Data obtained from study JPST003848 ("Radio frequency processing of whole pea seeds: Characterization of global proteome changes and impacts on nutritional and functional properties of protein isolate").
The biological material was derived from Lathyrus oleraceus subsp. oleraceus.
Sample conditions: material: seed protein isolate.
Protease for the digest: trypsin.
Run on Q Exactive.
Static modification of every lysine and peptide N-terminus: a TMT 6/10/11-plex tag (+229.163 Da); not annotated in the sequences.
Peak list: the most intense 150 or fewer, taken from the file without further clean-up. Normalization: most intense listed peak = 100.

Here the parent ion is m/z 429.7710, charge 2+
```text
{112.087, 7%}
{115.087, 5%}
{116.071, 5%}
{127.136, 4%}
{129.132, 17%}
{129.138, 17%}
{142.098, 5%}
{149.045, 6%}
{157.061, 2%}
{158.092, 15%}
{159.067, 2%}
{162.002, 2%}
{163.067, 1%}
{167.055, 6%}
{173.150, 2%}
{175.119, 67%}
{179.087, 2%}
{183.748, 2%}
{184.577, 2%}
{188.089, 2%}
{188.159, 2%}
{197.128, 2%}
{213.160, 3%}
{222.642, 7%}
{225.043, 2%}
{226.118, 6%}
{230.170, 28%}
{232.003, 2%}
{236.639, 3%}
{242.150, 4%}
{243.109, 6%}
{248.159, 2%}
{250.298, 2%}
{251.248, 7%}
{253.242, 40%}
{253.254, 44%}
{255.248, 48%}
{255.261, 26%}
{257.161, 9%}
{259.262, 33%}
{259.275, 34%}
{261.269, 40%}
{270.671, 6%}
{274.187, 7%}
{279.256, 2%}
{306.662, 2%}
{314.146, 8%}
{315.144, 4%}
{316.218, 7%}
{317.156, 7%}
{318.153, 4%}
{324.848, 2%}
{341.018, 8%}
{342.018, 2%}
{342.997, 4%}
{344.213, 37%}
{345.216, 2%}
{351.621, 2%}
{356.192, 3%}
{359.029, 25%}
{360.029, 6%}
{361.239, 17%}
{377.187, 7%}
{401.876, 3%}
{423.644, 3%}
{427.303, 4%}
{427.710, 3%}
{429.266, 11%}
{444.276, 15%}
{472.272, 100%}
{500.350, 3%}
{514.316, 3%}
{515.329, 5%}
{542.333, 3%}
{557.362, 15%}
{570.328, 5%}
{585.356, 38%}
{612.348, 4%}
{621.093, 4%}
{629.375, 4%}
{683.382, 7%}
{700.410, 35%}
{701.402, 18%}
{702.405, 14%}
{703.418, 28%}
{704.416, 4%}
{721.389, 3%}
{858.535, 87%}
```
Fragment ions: 175.119 [y1 +R], 274.187 [y2 +V], 515.329 [y5 +GAI], 344.213 [b2 +GG], 472.272 [b4 +GA], 585.356 [b5 +I], 158.092 [y1-NH3], 257.161 [y2-NH3], 316.218 [a2], 444.276 [a4], 557.362 [a5], 858.535 [prec], 242.150 [GAI internal], 112.087 [immonium R-NH3], 230.170 [whole tag], 127.136 [reporter ion], 129.132 [reporter ion], 129.138 [reporter ion], 345.216 [b2 iso1]
Putative peptide: GGGAIVR, probability 90%
Modifications: only the fixed ones
Molecular formula: C34[13C]4H68N11[15N]O10
Calculated mass: 857.5286 Da
Share of listed intensity explained: 44%
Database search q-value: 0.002
Species: Pisum sativum